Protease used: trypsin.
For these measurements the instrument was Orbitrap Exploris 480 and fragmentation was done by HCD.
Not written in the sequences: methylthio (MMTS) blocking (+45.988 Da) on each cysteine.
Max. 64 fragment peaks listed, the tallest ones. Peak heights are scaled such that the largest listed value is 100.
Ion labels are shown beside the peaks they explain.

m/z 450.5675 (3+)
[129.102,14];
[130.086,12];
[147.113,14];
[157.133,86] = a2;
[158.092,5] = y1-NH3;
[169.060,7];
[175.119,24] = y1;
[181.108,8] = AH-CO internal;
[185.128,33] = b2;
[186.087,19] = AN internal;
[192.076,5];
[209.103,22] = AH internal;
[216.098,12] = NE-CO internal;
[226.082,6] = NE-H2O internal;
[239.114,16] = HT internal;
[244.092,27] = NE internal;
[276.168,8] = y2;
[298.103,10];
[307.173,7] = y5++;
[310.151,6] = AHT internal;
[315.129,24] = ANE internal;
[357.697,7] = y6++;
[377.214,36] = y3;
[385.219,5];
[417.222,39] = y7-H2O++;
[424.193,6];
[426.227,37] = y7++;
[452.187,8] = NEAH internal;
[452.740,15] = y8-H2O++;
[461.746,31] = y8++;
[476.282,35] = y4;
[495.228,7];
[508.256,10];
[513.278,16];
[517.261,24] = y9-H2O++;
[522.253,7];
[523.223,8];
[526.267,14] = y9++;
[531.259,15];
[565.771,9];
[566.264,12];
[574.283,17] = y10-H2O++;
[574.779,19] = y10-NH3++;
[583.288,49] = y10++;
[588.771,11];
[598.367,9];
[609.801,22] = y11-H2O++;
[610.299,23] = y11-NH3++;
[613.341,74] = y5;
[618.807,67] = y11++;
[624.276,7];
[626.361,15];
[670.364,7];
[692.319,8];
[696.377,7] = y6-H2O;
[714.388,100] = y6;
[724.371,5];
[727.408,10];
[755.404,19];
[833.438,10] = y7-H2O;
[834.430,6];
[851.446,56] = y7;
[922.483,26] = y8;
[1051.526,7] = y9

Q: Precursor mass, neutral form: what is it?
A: It comes to 1348.681 Da, via (m/z − 1.00728) × 3.

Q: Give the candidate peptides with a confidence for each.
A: LANEAHTHVTTR (0.99)
Likely interfering peptide: RVEQLEK (2+, m/z 451.26): y1 147.11, b3 385.22, b4 513.28, b5 626.36, b6 755.40